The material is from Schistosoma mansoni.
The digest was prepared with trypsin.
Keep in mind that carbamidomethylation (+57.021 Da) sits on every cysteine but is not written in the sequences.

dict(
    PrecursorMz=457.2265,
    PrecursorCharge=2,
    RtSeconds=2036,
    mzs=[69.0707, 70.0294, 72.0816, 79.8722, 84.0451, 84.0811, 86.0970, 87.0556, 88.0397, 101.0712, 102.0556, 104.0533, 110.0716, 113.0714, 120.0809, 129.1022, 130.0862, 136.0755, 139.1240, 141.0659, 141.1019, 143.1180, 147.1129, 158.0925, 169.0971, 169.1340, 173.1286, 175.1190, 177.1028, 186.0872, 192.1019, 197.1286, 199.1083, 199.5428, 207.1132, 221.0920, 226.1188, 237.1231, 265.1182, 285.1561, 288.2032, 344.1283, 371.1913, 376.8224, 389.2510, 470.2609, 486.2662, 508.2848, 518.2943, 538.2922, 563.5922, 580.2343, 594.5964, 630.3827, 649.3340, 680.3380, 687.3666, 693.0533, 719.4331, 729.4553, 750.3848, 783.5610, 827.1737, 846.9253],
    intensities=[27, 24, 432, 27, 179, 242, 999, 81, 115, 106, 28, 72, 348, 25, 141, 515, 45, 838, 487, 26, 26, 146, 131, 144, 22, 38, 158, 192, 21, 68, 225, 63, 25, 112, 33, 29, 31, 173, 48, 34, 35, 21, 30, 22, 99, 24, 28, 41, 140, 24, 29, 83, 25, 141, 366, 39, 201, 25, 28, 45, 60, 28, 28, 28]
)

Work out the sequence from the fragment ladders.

The precursor ion (m/z 457.2265, charge 2+) has a neutral mass of 912.438 Da.

Series: y; read from: C-terminus; start: water plus a proton (19.018):
y1 175.1190: +156.1012 = R
y2 288.2032: +113.0842 = L/I
y3 389.2510: +101.0478 = T
y4 518.2943: +129.0433 = E
y5 649.3340: +131.0397 = M
y6 750.3848: +101.0508 = T
From the end of the y ladder to the whole peptide (MH+): 163.06 = Y

With a calculated mass of 912.438 Da, YTMETLR is the matched peptide. The mass differences alone cannot distinguish L from I.

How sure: confident
Fragment ions: 175.1190 [y1] | 288.2032 [y2] | 389.2510 [y3] | 518.2943 [y4] | 649.3340 [y5] | 750.3848 [y6] | 265.1182 [b2] | 158.0925 [y1-17] | 237.1231 [a2] | 84.0451 [Imm-E-18] | 86.0970 [Imm-L/I] | 102.0556 [Imm-E] | 104.0533 [Imm-M] | 136.0755 [Imm-Y]